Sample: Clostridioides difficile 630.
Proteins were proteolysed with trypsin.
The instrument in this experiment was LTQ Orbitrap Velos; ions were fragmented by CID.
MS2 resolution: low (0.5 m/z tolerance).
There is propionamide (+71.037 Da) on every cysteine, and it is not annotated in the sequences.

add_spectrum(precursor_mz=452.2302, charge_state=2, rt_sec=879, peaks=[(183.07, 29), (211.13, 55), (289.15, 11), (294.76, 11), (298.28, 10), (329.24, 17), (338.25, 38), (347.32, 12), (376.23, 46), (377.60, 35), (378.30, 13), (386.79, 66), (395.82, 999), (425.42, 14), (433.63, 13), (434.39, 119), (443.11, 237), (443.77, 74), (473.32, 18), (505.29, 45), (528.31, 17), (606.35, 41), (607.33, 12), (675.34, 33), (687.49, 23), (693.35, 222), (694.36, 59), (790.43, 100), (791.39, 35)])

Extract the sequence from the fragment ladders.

The precursor appears at m/z 452.2302 with charge 2+; its neutral mass is 902.446 Da.

For the y series, read from the C-terminus and start from water plus a proton (19.018):
y(n) 289.15: +270.13 = a gap consistent with N + R
y(n) 376.23: +87.08 = S
y(n) 505.29: +129.06 = E
y(n) 606.35: +101.06 = T
y(n) 693.35: +87.00 = S
y(n) 790.43: +97.08 = P
The gap from the last y ion to the whole peptide (MH+) is 113.02, which corresponds to L/I

Beginning at a proton (1.007), read the b ions from the N-terminus:
b2 211.13: +210.12 = a gap consistent with L/I + P
b(n) 528.31: +317.18 = a gap consistent with M + W

Combined: LPSTES[270.13]. These steps give only the mass of each gap. Mass does not tell L from I, so L stands for either.

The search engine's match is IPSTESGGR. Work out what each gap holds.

270.13: GGR, 270.144 by calculation
The whole peptide comes to 902.446 Da, against 902.446 measured.

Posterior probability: 99%
What each peak is: y3 = 289.15, y4 = 376.23, y5 = 505.29, y6 = 606.35, y7 = 693.35, y8 = 790.43, y8 2+ = 395.82, b2 = 211.13, b5 = 528.31, y7-H2O = 675.34, y7-H2O 2+ = 338.25, y8-H2O 2+ = 386.79, a2 = 183.07, precursor-H2O 2+ = 443.11, y6 isotope = 607.33, y7 isotope = 694.36, y8 isotope = 791.39